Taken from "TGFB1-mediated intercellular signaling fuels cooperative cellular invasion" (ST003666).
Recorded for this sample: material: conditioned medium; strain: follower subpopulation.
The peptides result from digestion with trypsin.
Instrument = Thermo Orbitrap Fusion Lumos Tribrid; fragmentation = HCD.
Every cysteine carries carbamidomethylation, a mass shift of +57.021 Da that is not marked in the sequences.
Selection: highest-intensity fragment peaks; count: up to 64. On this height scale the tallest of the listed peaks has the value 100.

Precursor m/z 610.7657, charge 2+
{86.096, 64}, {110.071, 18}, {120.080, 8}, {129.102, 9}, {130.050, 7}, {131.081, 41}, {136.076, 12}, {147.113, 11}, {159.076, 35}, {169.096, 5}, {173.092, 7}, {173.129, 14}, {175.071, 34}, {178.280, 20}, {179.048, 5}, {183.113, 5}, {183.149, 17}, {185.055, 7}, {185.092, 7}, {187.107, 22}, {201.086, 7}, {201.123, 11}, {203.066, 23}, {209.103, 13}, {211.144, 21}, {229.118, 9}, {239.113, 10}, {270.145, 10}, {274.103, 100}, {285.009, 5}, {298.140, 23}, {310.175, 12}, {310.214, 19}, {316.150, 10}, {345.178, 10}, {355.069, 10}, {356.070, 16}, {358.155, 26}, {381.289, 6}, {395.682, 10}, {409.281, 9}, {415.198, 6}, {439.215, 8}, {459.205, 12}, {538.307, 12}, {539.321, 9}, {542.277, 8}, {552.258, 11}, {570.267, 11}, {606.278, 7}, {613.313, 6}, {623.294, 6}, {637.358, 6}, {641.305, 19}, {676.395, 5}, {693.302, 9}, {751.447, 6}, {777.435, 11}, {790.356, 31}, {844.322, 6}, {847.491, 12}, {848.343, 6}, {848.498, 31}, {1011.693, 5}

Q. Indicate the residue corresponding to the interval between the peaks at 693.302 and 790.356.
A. A gap of 97.054 fits proline (P), residue mass 97.053.

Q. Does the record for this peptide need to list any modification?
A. No, none to report.

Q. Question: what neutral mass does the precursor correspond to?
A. Evaluating 2 × (m/z − 1.00728) gives 1219.517 Da.

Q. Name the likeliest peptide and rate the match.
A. DSLDPSFTHAM
ID confidence: 0.99

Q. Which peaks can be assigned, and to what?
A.
* 86.096 = imm. L/I
* 110.071 = imm. H
* 120.080 = imm. F
* 175.071 = a2
* 185.055 = b2-H2O
* 203.066 = b2
* 298.140 = b3-H2O
* 316.150 = b3
* 358.155 = y3
* 395.682 = y7 2+
* 459.205 = y4
* 570.267 = int(PSFTH)
* 606.278 = y5
* 641.305 = int(PSFTHA)
* 693.302 = y6
* 790.356 = y7

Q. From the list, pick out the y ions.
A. y3, y4, y5, y6 and y7.

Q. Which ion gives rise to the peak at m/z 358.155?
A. The ion y3 gives the peak at m/z 358.155; it corresponds to the last 3 residues (HAM), charge 1+.

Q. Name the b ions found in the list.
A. b2 and b3.

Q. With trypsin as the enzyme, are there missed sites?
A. None.